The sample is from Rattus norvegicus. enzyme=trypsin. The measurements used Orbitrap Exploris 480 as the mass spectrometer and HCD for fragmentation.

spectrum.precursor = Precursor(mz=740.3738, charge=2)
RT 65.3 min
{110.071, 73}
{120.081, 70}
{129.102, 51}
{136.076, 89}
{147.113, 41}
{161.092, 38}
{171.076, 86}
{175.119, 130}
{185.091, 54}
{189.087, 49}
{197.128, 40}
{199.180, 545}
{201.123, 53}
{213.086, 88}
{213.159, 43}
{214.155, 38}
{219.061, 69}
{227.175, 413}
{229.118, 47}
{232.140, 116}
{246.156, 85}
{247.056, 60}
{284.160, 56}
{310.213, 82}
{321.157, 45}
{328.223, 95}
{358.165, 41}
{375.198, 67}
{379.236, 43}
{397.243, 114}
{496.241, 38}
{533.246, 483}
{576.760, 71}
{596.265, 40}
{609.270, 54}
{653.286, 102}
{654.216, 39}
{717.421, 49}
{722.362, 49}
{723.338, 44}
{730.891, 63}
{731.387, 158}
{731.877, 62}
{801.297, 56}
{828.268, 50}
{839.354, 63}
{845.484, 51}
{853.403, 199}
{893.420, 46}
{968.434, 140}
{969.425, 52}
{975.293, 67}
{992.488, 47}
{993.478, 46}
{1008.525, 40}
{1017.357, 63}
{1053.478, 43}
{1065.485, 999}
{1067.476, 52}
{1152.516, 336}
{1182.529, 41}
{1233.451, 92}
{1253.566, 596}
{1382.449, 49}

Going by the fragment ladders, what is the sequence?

For the precursor at m/z 740.3738 in charge state 2+, the neutral mass is 1478.733 Da.

Here is the y series, read from the C-terminus and starting from water plus a proton (19.018):
y1 175.119: +156.101 = R
y2 246.156: +71.037 = A
y3 375.198: +129.042 = E
y5 653.286: +278.088 = a gap consistent with D + Y, or M + M(+15.99)
y7 853.403: +200.117 = a gap consistent with L/I + S, or T + V
y8 968.434: +115.031 = D
y9 1065.485: +97.051 = P
y10 1152.516: +87.031 = S
y11 1253.566: +101.050 = T
The last y ion falls 226.17 short of MH+, which corresponds to possibly L/I + L/I

b ions read from the N-terminal end; the starting point is a proton (1.007):
b2 227.175: +226.168 = possibly L/I + L/I
b3 328.223: +101.048 = T

Partial sequence: (226.168 Da)TSPD(200.117 Da)(278.088 Da)EAR.

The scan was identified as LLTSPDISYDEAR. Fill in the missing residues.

LL weighs 226.168, for the gap of 226.168.
IS weighs 200.116, for the gap of 200.117.
YD weighs 278.090, for the gap of 278.088.
Its calculated mass is 1478.725 Da, and the precursor gives 1478.733.

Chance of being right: 0.99
Assignments: 1065.485 (y9) | 1253.566 (y11) | 199.180 (a2) | 533.246 (y9++) | 227.175 (b2) | 1152.516 (y10) | 853.403 (y7) | 968.434 (y8) | 175.119 (y1) | 397.243 (b4-H2O) | 653.286 (y5) | 328.223 (b3) | 136.076 (imm(Y)) | 213.086 (internal PD) | 171.076 (internal TS-H2O) | 246.156 (y2) | 310.213 (b3-H2O) | 576.760 (y10++) | 375.198 (y3) | 185.091 (internal SP) | 201.123 (internal IS) | 189.087 (internal TS) | 229.118 (internal DI) | 161.092 (internal TS-CO)